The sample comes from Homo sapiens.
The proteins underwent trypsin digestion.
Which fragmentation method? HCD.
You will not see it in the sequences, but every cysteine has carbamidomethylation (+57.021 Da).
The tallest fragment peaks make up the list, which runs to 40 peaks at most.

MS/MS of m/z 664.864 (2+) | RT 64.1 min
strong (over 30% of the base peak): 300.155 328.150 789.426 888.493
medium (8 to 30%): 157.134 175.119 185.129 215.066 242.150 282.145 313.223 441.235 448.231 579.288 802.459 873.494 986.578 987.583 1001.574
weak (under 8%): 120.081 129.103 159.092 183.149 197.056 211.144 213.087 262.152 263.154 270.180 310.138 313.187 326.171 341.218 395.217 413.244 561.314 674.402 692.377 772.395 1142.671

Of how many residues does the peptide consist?
The peptide is 11 residues long.

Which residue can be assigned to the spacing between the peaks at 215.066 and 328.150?
The gap is 113.084, which matches leucine or isoleucine (L/I), residue mass 113.084.

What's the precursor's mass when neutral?
The calculation (m/z − 1.00728) × 2 returns 1327.713 Da.

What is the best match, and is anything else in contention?
* (ac)-DGLIVPIFQER, probability 99%

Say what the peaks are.
imm(F) (120.081) | y(1) (175.119) | internal PI-CO (183.149) | b(2)-H2O (197.056) | internal PI (211.144) | b(2) (215.066) | a(3) (300.155) | b(3)-H2O (310.138) | b(3) (328.150) | y(6)++ (395.217) | b(4) (441.235) | y(4) (579.288) | y(5) (692.377) | y(6)-NH3 (772.395) | y(6) (789.426) | y(7) (888.493) | y(8) (1001.574)

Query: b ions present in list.
b2, b3 and b4.